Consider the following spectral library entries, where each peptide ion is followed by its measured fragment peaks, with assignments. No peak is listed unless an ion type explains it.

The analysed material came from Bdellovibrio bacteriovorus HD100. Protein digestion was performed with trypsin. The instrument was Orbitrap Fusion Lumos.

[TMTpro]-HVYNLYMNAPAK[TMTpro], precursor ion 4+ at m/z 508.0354
<peaks>
Peak: 409.727, Intensity: 100 b4(2+)
Peak: 466.269, Intensity: 68 b5(2+)
Peak: 522.356, Intensity: 40 y2
Peak: 451.319, Intensity: 31 y1
Peak: 619.409, Intensity: 27 y3
Peak: 310.208, Intensity: 18 y3(2+)
Peak: 136.075, Intensity: 17 Y immonium
Peak: 442.272, Intensity: 16 b1
Peak: 541.339, Intensity: 13 b2
Peak: 547.802, Intensity: 10 b6(2+)
Peak: 818.448, Intensity: 9 b4
Peak: 352.706, Intensity: 9 b3(2+)
Peak: 305.214, Intensity: 6 intact tag
Peak: 704.406, Intensity: 6 b3
Peak: 931.528, Intensity: 5 b5
Peak: 271.175, Intensity: 4 b2(2+)
Peak: 246.090, Intensity: 3 internal MN
Peak: 745.376, Intensity: 3 b10-H2O(2+)
Peak: 613.315, Intensity: 2 b7(2+)
Peak: 221.641, Intensity: 2 b1(2+)
</peaks>
Chance of being right: 99%

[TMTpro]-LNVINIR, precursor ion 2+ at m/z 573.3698
<peaks>
Peak: 631.409, Intensity: 100 b3
Peak: 532.341, Intensity: 82 b2
Peak: 858.536, Intensity: 50 b5
Peak: 418.298, Intensity: 40 b1
Peak: 744.493, Intensity: 37 b4
Peak: 728.441, Intensity: 35 y6
Peak: 385.219, Intensity: 29 y3-NH3
Peak: 305.214, Intensity: 18 intact tag
Peak: 603.415, Intensity: 18 a3
Peak: 390.303, Intensity: 14 a1
Peak: 402.246, Intensity: 14 y3
Peak: 711.414, Intensity: 14 y6-NH3
Peak: 288.203, Intensity: 14 y2
Peak: 271.176, Intensity: 13 y2-NH3
Peak: 614.399, Intensity: 12 y5
Peak: 515.329, Intensity: 11 y4
Peak: 327.202, Intensity: 10 internal NVI
Peak: 564.857, Intensity: 10 p-NH3(2+)
Peak: 830.538, Intensity: 6 a5
Peak: 498.304, Intensity: 5 y4-NH3
</peaks>
Chance of being right: 98%

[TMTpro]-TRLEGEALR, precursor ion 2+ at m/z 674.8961
<peaks>
Peak: 666.384, Intensity: 100 p-NH3(2+)
Peak: 175.119, Intensity: 25 y1
Peak: 665.893, Intensity: 15 p-H2O(2+)
Peak: 1174.669, Intensity: 15 b8
Peak: 1146.680, Intensity: 15 a8
Peak: 359.241, Intensity: 11 y3
Peak: 990.555, Intensity: 11 b6
Peak: 545.300, Intensity: 8 y5
Peak: 804.494, Intensity: 6 b4
Peak: 1061.595, Intensity: 6 b7
Peak: 587.842, Intensity: 5 b8(2+)
Peak: 962.560, Intensity: 5 a6
Peak: 1044.566, Intensity: 4 b7-NH3
Peak: 787.434, Intensity: 4 y7
Peak: 562.363, Intensity: 4 b2
Peak: 495.780, Intensity: 4 b6(2+)
Peak: 776.497, Intensity: 3 a4
Peak: 531.299, Intensity: 2 b7(2+)
Peak: 973.527, Intensity: 2 b6-NH3
Peak: 402.748, Intensity: 2 b4(2+)
</peaks>
Chance of being right: 90%